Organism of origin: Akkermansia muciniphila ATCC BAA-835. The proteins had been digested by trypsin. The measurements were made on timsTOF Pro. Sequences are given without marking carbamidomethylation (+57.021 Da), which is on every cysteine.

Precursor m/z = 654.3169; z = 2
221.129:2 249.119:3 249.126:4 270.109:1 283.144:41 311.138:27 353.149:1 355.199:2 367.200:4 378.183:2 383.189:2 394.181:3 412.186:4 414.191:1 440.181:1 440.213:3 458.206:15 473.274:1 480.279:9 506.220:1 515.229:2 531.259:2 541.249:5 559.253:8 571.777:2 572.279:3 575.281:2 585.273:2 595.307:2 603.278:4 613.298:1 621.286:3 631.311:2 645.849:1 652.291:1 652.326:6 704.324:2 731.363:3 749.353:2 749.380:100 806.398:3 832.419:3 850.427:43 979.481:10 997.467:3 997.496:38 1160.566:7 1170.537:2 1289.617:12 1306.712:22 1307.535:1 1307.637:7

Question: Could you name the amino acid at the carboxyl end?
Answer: It is lysine (K).

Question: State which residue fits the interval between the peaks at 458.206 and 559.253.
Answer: Observed difference: 101.047. Matching residue: threonine (T). Residue mass: 101.048.

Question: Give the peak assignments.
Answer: y(3) +GYK (367.200), y(4) +L (480.279), y(5) +D (595.307), y(6) +G (652.326), y(7) +P (749.380), y(8) +T (850.427), y(9) +F (997.496), y(10) +Y (1160.566), b(2) +FY (311.138), b(3) +F (458.206), b(4) +T (559.253), y(7)-H2O (731.363), y(8)-H2O (832.419), y(9)-H2O (979.481), y(10)-H2O++ (571.777), a(2) (283.144), a(4) (531.259), int. PGD (270.109), int. PGDL (383.189), int. YFT (412.186), int. PGDLG (440.213), int. PGDLGY (603.278)

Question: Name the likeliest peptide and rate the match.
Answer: FYFTPGDLGYK, 99%

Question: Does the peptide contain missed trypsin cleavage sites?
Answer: No.

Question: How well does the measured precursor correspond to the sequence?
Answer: Calculated m/z: 654.3190; error: -3.2 ppm.

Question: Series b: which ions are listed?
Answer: b2, b3 and b4.

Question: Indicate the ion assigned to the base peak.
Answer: That peak, m/z 749.380, is y(7): the last 7 residues (PGDLGYK), charge 1+.